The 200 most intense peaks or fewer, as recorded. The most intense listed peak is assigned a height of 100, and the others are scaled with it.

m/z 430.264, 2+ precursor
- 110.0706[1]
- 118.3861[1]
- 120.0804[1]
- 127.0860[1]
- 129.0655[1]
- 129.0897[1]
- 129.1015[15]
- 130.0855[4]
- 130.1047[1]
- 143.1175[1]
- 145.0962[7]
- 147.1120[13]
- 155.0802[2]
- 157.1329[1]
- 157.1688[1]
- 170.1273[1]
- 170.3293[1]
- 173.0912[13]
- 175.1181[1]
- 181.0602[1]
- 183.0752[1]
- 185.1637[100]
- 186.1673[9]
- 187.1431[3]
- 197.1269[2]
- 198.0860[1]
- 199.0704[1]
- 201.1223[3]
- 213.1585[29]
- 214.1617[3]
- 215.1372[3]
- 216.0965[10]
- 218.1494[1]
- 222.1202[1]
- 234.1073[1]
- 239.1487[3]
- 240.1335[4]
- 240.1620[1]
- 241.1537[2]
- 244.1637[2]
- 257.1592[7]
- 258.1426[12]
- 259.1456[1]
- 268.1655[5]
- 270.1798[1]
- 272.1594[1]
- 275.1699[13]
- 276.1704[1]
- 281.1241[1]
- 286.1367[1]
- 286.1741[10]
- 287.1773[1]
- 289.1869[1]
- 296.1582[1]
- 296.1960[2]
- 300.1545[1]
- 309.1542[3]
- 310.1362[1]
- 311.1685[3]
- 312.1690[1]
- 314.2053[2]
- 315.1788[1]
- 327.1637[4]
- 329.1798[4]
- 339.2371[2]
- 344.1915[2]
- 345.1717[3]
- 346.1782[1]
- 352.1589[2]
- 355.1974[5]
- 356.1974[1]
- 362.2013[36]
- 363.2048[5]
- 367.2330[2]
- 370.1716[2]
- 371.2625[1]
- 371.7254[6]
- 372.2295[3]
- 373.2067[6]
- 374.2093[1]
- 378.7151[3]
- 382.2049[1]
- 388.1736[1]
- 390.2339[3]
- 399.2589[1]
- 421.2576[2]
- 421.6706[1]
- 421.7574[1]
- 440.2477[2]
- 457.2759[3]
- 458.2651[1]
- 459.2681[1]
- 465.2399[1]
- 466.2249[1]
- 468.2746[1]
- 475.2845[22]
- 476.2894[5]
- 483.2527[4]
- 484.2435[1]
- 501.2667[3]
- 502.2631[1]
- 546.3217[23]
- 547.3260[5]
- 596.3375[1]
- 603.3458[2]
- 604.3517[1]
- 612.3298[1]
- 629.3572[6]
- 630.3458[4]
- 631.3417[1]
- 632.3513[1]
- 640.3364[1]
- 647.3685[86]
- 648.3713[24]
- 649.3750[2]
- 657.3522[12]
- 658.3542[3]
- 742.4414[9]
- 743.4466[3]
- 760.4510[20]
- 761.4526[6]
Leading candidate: VLTALSQK, probability 0.99
Modifications: none
Calculated mass: 858.5175 Da
Bonds covered: 7 of 7
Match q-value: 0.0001
Neutral mass: 858.513 Da
Fragment assignments:
129.1015  y(1)-H2O
130.0855  y(1)-NH3
130.1047  y(1)-H2O isotope
145.0962  internal-TA-CO
147.1120  y(1)
155.0802  internal-TA-H2O
173.0912  internal-TA
185.1637  a(2)
186.1673  a(2) isotope
187.1431  internal-LT-CO
197.1269  internal-LT-H2O
198.0860  internal-SQ-H2O
201.1223  internal-LS
213.1585  b(2)
214.1617  b(2) isotope
215.1372  internal-LT
216.0965  internal-SQ
257.1592  y(2)-H2O
258.1426  y(2)-NH3
259.1456  y(2)-NH3 isotope
268.1655  internal-LTA-H2O
272.1594  internal-ALS
275.1699  y(2)
276.1704  y(2) isotope
286.1741  internal-LTA
287.1773  internal-LTA isotope
296.1960  b(3)-H2O
311.1685  internal-LSQ-H2O
312.1690  internal-LSQ-H2O isotope
314.2053  b(3)
315.1788  y(6)-H2O++
329.1798  internal-LSQ
344.1915  y(3)-H2O
345.1717  y(3)-NH3
346.1782  y(3)-NH3 isotope
362.2013  y(3)
363.2048  y(3) isotope
367.2330  b(4)-H2O
371.7254  y(7)-H2O++
372.2295  y(7)-H2O++ isotope
373.2067  internal-TALS
374.2093  internal-TALS isotope
399.2589  internal-LTAL
421.2576  p-H2O++
421.7574  p-H2O++ isotope
457.2759  y(4)-H2O
475.2845  y(4)
476.2894  y(4) isotope
546.3217  y(5)
547.3260  y(5) isotope
629.3572  y(6)-H2O
630.3458  y(6)-NH3
647.3685  y(6)
648.3713  y(6) isotope
649.3750  y(6) 2nd isotope
742.4414  y(7)-H2O
743.4466  y(7)-H2O isotope
760.4510  y(7)
761.4526  y(7) isotope

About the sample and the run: Proteins were cut into peptides with trypsin. The mass spectrometer used was Orbitrap Exploris 480, with HCD as the fragmentation method.